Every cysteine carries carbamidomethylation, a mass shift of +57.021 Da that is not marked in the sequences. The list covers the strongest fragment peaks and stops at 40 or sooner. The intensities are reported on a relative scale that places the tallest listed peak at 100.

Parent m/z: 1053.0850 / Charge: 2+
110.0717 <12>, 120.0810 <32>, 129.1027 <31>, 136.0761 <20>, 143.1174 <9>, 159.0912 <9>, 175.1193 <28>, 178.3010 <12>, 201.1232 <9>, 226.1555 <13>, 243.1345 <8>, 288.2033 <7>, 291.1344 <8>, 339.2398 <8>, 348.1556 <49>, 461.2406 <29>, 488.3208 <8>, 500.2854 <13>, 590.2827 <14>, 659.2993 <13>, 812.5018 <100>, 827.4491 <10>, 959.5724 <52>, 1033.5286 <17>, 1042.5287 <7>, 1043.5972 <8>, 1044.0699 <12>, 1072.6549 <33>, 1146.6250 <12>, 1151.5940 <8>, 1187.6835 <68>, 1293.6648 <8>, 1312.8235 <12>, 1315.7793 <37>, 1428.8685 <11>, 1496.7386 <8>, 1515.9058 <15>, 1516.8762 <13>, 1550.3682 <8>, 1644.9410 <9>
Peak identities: y1 +R = 175.1193, y2 +I = 288.2033, y4 +TV = 488.3208, y7 +PNL = 812.5018, y8 +F = 959.5724, y9 +L = 1072.6549, y10 +D = 1187.6835, y11 +K = 1315.7793, y12 +L = 1428.8685, y13 +S = 1515.9058, y14 +E = 1644.9410, b2 +(+27.99)-VY = 291.1344, b3 +G = 348.1556, b4 +L = 461.2406, b5 +E = 590.2827, b9 = 1033.5286, b11 +LF = 1293.6648, b6-H2O = 659.2993, int(SL) = 201.1232, int(LE) = 243.1345, immonium F = 120.0810, immonium Y = 136.0761
Possible sequences:
- (+27.99)-VYGLESLKDLFPNLTVIR - 0.85
- another sequence or form - 0.15
Chemical formula: C98H157N23O28
Theoretical neutral mass: 2104.1568 Da
Intensity explained: 74%
Backbone bonds with an ion: 13 of 17
Measured neutral mass: 2104.155 Da
Residues the ladder does not order: V1-Y2, P12-L14, T15-V16

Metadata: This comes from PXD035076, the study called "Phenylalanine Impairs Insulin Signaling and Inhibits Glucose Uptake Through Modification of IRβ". Sample species: Homo sapiens. Sample conditions: strain: HepG2; material: cells; genotype: ectopic expression of FLAG-tagged insulin receptor; extract: anti-FLAG immunoprecipitation of insulin receptor, on-bead trypsin digest. Enzyme used for proteolysis: trypsin. Fragmentation: HCD; instrument: Orbitrap Fusion Lumos.